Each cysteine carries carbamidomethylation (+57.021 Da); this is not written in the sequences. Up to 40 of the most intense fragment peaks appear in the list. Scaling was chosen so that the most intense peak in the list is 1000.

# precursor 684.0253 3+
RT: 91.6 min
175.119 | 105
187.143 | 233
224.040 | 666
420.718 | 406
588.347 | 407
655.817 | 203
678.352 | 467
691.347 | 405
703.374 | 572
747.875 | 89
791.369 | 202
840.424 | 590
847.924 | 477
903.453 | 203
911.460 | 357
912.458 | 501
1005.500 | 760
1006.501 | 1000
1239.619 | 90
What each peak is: [(175.119, "y1+"), (588.347, "y6+"), (703.374, "y7+"), (840.424, "y8+"), (420.718, "y8++"), (911.460, "y9+"), (1239.619, "y12+"), (655.817, "y13++"), (691.347, "y14++"), (747.875, "y15++"), (847.924, "y17++"), (903.453, "y18-NH3++"), (678.352, "precursor-NH3+++")]
Candidates:
1. KVQAELAAAEQAHDGTALAR: confident, 99%
PTMs: none
Formula: C86H144N28O30
Intensity explained: 57%
Bonds covered: 10 of 19
Stretches of unproven order: K1-Q3, A4-E5, A9-Q11, G15-A19

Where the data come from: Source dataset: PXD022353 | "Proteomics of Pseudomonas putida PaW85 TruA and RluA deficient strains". Organism: Pseudomonas putida KT2440. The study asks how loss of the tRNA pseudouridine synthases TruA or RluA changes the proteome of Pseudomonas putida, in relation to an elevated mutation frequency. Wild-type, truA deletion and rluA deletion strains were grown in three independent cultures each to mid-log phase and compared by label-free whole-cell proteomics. Protein digestion was performed with trypsin. Measured on LTQ Orbitrap XL.